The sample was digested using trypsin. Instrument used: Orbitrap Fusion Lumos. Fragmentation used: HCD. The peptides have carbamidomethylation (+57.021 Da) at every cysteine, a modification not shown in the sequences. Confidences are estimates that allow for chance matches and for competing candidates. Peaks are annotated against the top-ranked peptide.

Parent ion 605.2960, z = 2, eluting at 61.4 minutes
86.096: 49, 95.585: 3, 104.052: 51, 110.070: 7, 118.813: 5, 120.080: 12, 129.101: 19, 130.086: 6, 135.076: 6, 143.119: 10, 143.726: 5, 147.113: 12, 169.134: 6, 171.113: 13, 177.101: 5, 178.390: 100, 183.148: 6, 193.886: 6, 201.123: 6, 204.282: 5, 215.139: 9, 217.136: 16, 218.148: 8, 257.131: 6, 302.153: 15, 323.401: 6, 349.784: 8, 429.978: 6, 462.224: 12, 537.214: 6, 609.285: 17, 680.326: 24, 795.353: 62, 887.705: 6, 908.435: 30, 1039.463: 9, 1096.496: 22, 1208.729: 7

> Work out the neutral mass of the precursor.
1208.577 Da, where the mass equals 2 times (m/z − 1.00728).

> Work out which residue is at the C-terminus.
Residue: lysine (K).

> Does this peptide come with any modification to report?
None to report.

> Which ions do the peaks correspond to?
y1 +K 147.113; y2 +A 218.148; y4 +DE 462.224; y5 +F 609.285; y6 +A 680.326; y7 +D 795.353; y8 +I 908.435; y9 +M 1039.463; y10 +G 1096.496; b2 +LG 171.113; b3 +M 302.153; y1-H2O 129.101; y1-NH3 130.086; y2-NH3 201.123; a2 143.119; imm. L/I 86.096; imm. M 104.052; imm. F 120.080

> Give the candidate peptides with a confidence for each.
#1 LGMIDAFDEAK, almost certain, 99%